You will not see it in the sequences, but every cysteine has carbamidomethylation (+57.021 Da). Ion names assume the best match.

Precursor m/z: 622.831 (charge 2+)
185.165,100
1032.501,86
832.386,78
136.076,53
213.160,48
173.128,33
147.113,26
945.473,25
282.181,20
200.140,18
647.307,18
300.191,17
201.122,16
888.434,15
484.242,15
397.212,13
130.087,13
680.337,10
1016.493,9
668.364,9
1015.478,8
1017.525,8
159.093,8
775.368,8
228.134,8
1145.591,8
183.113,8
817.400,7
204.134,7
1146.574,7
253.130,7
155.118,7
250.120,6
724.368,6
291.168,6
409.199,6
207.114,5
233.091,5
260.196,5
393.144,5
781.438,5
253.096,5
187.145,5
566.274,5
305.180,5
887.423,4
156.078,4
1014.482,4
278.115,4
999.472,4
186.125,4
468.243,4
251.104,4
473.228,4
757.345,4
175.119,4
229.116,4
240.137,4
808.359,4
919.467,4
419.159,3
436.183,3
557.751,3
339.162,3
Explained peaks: y1-NH3 at 130.087 | immonium Y at 136.076 | y1 at 147.113 | internal LS-CO at 173.128 | internal LS-H2O at 183.113 | a2 at 185.165 | internal LS at 201.122 | b2 at 213.160 | internal YS-H2O at 233.091 | internal YS at 251.104 | b3-H2O at 282.181 | b3 at 300.191 | y3 at 397.212 | internal GQYS at 436.183 | y4 at 484.242 | y5 at 647.307 | y6-H2O at 757.345 | y6 at 775.368 | y7 at 832.386 | y8 at 945.473 | y9-H2O at 1014.482 | y9-NH3 at 1015.478 | y9 at 1032.501 | y10 at 1145.591
Best match: VLSIGQYSSYK (0.99)
Mods: none; Theoretical neutral mass: 1243.6449 Da; Explained intensity: 72%

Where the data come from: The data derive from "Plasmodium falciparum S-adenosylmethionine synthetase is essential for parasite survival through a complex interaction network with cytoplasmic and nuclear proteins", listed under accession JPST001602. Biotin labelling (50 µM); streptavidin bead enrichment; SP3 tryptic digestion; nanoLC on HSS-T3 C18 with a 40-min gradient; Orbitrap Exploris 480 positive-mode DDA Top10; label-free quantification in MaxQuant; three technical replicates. Recorded for this sample: organism: Plasmodium falciparum; strain: NF54; extract: streptavidin pull-down of biotinylated proteins; method: nanoLC-MS/MS Orbitrap Exploris 480 DDA positive mode. The protease used was trypsin. The data were collected using HCD fragmentation.